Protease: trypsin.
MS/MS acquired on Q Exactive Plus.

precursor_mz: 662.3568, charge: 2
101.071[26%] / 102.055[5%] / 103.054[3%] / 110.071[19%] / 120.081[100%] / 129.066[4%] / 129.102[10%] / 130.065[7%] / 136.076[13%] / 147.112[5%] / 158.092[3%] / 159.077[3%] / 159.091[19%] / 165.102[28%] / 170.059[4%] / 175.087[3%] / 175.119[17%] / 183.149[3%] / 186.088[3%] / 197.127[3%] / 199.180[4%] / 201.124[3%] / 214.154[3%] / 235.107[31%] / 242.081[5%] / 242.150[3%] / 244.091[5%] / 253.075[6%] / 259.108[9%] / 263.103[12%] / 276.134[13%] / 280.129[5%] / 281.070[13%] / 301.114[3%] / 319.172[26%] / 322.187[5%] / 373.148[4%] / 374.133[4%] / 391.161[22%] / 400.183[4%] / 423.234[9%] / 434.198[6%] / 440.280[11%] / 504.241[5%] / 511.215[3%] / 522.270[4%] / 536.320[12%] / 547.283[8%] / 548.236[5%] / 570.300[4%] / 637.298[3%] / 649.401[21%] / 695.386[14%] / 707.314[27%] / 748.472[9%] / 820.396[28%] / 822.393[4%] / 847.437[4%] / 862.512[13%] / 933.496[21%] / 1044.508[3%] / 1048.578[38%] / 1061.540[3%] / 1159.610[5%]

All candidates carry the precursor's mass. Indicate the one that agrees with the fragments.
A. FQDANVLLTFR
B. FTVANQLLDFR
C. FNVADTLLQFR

Candidate A: FQDANVLLTFR. Ion types: b and y; matched: 10 for A, 2 for B and 2 for C.

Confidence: very strong, 99%
Marked peaks: imm(F) at 120.081; y9 at 1048.578; imm(Q) at 101.071; b3 at 391.161; y5 at 649.401; y1 at 175.119; y7 at 862.512; b2 at 276.134; y4 at 536.320; y6 at 748.472; y3 at 423.234; b2-NH3 at 259.108; y2 at 322.187; y10-NH3 at 1159.610; internal-DANV at 400.183; b3-H2O at 373.148; b3-NH3 at 374.133; y1-NH3 at 158.092; internal-DAN at 301.114
Apparently also in the isolation window: DFQLLC[Carbamidomethyl]LDGSR, charge 2, m/z 662.32; its peaks: b2 at 263.103; y3 at 319.172; y4 at 434.198; b4 at 504.241; y5 at 547.283; y6 at 707.314; y7 at 820.396; y9 at 1061.540